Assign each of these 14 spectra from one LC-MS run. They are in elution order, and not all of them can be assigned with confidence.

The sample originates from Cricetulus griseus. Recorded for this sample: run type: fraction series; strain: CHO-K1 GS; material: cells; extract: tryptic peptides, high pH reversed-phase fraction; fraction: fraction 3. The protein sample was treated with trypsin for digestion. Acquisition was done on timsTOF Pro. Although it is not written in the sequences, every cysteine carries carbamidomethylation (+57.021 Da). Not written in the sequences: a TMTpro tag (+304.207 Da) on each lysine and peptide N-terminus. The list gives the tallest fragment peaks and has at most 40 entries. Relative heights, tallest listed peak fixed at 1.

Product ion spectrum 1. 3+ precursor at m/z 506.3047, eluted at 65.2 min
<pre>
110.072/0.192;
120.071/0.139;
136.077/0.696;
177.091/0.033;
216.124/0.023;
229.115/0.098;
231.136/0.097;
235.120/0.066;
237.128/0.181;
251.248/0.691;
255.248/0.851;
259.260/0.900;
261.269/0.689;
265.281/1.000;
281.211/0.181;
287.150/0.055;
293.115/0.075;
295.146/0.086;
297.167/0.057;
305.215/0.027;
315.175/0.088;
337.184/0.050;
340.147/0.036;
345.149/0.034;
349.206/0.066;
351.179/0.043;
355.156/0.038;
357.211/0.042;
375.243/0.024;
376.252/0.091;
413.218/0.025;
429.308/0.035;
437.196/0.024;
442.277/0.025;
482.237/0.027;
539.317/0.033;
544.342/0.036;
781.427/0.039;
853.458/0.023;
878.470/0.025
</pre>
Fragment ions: imm. Y = 136.077; tag ion = 305.215; b1 = 376.252; b2 = 539.317; b4 = 781.427
Candidates:
- AYELEKR, 80%
Precursor neutral mass: 1515.892 Da

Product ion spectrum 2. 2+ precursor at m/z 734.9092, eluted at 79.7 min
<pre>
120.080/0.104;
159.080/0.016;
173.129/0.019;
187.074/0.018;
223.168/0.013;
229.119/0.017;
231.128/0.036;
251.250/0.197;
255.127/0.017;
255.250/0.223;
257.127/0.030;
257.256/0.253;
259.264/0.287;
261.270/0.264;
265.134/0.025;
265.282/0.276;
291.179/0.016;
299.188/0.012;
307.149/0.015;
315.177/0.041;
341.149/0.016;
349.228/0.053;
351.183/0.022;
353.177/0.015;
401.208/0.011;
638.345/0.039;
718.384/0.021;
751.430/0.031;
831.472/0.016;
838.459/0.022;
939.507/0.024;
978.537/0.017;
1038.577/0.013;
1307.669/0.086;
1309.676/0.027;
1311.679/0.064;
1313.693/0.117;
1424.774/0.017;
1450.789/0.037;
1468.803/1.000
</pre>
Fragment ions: imm. F = 120.080; y6-NH3++ = 351.183; b3 = 638.345; y6 = 718.384; b4 = 751.430; y7 = 831.472; b5 = 838.459; b6 = 939.507; y8 = 978.537; b7 = 1038.577; parent = 1468.803
Candidates:
- GEFISTVQQR, 90%
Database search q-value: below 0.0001
Precursor neutral mass: 1467.804 Da
Order not fixed by the main ion series: G1-E2, Q8-R10

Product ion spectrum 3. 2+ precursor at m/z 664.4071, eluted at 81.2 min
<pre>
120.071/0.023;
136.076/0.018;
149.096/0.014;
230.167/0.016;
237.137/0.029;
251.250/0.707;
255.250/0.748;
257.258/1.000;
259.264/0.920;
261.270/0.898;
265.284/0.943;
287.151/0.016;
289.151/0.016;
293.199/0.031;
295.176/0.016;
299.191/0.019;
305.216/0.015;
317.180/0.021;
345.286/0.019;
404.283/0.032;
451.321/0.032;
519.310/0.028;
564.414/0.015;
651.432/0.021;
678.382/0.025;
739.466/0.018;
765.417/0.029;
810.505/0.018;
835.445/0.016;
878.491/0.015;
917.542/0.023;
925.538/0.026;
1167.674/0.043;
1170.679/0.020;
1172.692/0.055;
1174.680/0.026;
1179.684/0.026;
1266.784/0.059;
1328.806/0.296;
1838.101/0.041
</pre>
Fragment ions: tag ion = 305.216; b1 = 404.283; y1 = 451.321; b2 = 519.310; y3 = 651.432
Candidates:
- VDASSLK, 90%
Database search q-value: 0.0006
Precursor neutral mass: 1326.800 Da
Order not fixed by the main ion series: A3-S4, S5-L6

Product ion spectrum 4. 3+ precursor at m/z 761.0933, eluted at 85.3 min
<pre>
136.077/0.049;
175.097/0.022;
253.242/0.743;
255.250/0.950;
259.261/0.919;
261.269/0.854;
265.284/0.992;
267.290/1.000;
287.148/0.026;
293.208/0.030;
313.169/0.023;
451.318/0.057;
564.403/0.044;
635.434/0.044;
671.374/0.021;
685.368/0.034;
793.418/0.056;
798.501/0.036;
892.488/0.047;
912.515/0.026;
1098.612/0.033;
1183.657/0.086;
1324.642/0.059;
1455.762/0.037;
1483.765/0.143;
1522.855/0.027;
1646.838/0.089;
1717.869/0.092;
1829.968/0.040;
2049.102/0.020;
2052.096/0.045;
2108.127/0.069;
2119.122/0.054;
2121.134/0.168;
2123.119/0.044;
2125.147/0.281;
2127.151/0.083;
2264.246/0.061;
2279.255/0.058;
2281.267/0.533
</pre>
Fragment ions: imm. Y = 136.077; y1 = 451.318; y2 = 564.403; y3 = 635.434; b7++ = 685.368; y4 = 798.501; y7 = 1098.612; b5 = 1183.657; a8 = 1455.762; b8 = 1483.765; b9 = 1646.838; b10 = 1717.869; parent = 2281.267
Candidates:
- MKAEDGENYAIK, 90%
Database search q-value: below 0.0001
Precursor neutral mass: 2280.258 Da
Order not fixed by the main ion series: M1-D5, G6-E7

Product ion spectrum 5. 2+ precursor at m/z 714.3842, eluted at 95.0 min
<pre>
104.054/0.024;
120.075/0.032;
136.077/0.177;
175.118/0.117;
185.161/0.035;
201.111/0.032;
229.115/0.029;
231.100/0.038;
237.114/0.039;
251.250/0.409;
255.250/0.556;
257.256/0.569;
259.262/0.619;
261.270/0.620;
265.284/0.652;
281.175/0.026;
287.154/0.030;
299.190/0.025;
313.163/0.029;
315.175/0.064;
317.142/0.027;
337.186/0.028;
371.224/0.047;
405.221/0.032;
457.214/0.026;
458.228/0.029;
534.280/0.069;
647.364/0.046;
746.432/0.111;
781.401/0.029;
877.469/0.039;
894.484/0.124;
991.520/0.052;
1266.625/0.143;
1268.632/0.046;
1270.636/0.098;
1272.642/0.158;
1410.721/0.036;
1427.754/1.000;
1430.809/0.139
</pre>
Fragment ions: imm. M = 104.054; imm. Y = 136.077; y1 = 175.118; b2 = 534.280; b3 = 647.364; b4 = 746.432; y6 = 781.401; b5 = 877.469; y7 = 894.484; b6 = 991.520; parent = 1427.754
Candidates:
- NDLVMNVYR, 90%
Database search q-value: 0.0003
Precursor neutral mass: 1426.754 Da
Order not fixed by the main ion series: N1-D2, V7-Y8

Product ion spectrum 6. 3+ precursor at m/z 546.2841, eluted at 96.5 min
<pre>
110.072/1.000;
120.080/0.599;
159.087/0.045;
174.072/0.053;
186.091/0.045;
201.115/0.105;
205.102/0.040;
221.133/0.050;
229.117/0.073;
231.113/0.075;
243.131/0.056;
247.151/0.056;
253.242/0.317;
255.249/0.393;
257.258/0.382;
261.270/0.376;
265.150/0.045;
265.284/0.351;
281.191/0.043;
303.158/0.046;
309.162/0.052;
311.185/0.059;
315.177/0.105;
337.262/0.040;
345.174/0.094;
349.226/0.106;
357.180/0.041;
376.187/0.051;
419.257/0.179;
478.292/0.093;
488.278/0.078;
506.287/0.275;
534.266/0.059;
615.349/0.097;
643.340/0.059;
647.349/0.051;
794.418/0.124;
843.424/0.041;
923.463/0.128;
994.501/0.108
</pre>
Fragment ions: imm. H = 110.072; imm. F = 120.080; internal LD = 229.117; y5-H2O++ = 315.177; internal FLD = 376.187; b1 = 419.257; a2 = 478.292; b2-H2O = 488.278; b2 = 506.287; y4 = 534.266; a3 = 615.349; b3 = 643.340; y5 = 647.349; y6 = 794.418; b5 = 843.424; y7 = 923.463; y8 = 994.501
Candidates:
- NSHAEFLDIMR, 99%
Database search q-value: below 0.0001
Precursor neutral mass: 1635.830 Da
Order not fixed by the main ion series: D8-R11

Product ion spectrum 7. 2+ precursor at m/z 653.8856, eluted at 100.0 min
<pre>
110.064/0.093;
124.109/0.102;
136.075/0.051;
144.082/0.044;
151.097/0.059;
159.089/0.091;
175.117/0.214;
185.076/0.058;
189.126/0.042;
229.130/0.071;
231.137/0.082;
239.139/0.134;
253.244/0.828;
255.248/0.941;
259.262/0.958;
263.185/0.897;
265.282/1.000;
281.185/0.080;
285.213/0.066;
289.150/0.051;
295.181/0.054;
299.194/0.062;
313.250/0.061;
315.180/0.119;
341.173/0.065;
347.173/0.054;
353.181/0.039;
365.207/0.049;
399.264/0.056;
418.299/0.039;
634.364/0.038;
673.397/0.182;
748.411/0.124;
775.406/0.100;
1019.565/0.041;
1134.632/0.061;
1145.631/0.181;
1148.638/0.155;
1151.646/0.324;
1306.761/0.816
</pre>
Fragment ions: y1 = 175.117; b1 = 418.299; b3 = 634.364; y6 = 673.397; b4 = 748.411; b7 = 1019.565; parent = 1306.761
Candidates:
- LTDNLSALR, 90%
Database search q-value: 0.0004
Precursor neutral mass: 1305.757 Da
Order not fixed by the main ion series: T2-D3, L5-A7

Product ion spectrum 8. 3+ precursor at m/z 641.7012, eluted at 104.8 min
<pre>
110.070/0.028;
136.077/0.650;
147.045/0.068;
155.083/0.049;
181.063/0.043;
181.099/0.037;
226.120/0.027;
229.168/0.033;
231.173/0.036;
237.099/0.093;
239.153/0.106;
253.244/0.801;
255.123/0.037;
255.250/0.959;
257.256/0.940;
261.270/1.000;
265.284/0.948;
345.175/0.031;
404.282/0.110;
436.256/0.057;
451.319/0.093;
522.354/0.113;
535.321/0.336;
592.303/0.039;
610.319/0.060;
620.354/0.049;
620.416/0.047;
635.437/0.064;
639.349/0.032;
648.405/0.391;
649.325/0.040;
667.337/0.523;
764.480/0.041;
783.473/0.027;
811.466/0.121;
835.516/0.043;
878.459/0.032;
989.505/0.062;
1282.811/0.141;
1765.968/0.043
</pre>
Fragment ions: b1 = 436.256; y1 = 451.319; y2 = 522.354; b3-H2O = 592.303; b3 = 610.319; y3 = 635.437; b4-H2O = 649.325; b4 = 667.337; y4 = 764.480; y5 = 835.516; b7 = 989.505
Candidates:
- MSSGPPQVAELAK, 90%
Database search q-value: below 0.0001
Precursor neutral mass: 1922.082 Da
Order not fixed by the main ion series: P5-Q7

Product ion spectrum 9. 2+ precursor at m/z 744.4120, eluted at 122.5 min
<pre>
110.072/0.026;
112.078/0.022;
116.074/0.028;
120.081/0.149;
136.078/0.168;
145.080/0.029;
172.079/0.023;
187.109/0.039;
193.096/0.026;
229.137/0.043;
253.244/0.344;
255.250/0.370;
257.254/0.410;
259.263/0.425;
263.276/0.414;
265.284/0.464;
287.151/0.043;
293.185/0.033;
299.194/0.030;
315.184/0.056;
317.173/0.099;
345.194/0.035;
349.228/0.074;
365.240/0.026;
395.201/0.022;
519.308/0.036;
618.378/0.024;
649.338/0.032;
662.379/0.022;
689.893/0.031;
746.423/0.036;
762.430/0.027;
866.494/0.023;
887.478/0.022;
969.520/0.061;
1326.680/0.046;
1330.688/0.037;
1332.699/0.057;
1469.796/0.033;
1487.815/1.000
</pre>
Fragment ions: imm. F = 120.081; imm. Y = 136.078; y3 = 395.201; b2 = 519.308; b3 = 618.378; b5 = 866.494; y8 = 969.520; parent = 1487.815
Candidates:
- VDVFTNLGYR, 90%
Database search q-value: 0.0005
Precursor neutral mass: 1486.809 Da
Order not fixed by the main ion series: V1-D2, F4-T5, N6-L7, G8-R10

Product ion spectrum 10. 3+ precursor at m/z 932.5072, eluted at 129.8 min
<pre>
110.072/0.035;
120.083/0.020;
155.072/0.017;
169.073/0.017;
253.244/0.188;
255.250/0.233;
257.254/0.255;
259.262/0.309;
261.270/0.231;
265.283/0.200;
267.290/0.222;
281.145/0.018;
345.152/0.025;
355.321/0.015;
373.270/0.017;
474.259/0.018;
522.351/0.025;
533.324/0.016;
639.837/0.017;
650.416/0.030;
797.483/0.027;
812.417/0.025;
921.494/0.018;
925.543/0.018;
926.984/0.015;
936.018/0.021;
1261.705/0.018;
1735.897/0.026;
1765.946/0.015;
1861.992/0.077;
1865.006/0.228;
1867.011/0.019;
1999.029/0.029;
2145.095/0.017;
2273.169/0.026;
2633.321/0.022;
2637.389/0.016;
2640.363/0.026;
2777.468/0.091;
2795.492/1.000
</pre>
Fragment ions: imm. H = 110.072; imm. F = 120.083; y2 = 522.351; b2 = 533.324; y8++ = 639.837; y3 = 650.416; y4 = 797.483; y5 = 925.543; b14-H2O++ = 926.984; y12 = 1735.897; b15 = 1999.029; parent = 2795.492
Candidates:
- IDGQQTIIACIESHQFQAK, 90%
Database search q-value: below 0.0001
Precursor neutral mass: 2794.500 Da
Order not fixed by the main ion series: I1-D2, G3-I7, I8-I11, E12-H14, A18-K19

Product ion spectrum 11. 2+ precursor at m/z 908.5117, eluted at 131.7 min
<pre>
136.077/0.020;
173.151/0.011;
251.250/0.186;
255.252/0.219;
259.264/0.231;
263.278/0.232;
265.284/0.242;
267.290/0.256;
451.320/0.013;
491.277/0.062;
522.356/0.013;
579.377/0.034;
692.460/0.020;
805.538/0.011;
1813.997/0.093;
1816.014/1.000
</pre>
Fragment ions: imm. Y = 136.077; y1 = 451.320; b2 = 491.277; y2 = 522.356; y3 = 579.377; y4 = 692.460; y5 = 805.538; parent = 1816.014
Candidates:
- ADPYMEILGAK, 90%
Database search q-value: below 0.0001
Precursor neutral mass: 1815.009 Da
Order not fixed by the main ion series: A1-D2, P3-E6

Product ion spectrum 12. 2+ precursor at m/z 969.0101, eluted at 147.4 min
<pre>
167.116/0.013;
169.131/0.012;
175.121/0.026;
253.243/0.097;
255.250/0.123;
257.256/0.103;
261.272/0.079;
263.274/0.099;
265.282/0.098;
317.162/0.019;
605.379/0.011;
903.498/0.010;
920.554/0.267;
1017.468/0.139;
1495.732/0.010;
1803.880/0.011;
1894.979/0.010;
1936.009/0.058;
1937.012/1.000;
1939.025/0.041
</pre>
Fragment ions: y1 = 175.121; y8 = 920.554; b6 = 1017.468; parent = 1937.012
Candidates:
- MFTSMDPPPVELIR, 60%
Precursor neutral mass: 1936.006 Da

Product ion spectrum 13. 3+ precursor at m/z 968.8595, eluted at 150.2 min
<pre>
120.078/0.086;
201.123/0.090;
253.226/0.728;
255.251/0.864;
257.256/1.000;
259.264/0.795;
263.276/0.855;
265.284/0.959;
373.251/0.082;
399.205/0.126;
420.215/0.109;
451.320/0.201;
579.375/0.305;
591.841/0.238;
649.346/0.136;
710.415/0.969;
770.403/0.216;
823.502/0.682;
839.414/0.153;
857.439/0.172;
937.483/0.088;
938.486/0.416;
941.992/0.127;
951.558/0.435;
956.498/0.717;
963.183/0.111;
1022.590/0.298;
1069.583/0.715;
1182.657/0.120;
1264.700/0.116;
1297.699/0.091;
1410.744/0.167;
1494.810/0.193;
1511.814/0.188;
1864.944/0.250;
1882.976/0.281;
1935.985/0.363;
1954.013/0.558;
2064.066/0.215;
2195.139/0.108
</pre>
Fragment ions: y1 = 451.320; y2 = 579.375; y3 = 710.415; b4 = 770.403; y4 = 823.502; b5-H2O = 839.414; b5 = 857.439; b6-H2O = 938.486; y5 = 951.558; b6 = 956.498; parent-NH3+++ = 963.183; y6 = 1022.590; b7 = 1069.583; b8 = 1182.657; y8 = 1264.700; b9 = 1297.699; y10 = 1494.810; b11 = 1511.814; b14-H2O = 1864.944; b14 = 1882.976; b15-H2O = 1935.985; b15 = 1954.013; b16-H2O = 2064.066; b17 = 2195.139
Candidates:
- SYSQSVLLDLTENQAQIMQK, 99%
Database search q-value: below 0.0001
Precursor neutral mass: 2903.557 Da
Order not fixed by the main ion series: S1-Q4, N13-Q14

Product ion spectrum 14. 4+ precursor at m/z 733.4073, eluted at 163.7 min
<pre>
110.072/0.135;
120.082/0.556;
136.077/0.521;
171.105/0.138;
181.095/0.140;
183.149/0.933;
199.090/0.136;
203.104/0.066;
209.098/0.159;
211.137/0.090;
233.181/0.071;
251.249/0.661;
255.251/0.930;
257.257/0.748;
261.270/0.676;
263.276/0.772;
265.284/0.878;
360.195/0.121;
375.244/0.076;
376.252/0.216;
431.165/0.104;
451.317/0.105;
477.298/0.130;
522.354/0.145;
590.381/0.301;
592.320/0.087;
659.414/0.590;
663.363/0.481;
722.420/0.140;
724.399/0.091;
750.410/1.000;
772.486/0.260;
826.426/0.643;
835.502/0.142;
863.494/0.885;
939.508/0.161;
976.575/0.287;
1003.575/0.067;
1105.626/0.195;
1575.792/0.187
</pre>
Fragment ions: y1 = 451.317; b3 = 663.363; b4 = 750.410; b5 = 863.494
Candidates:
- ETQSINSSLSTLGLVIM(ox)ALSNK, 45%
- EIGQKCPQELSRDTAGTK, 15%
Precursor neutral mass: 2929.600 Da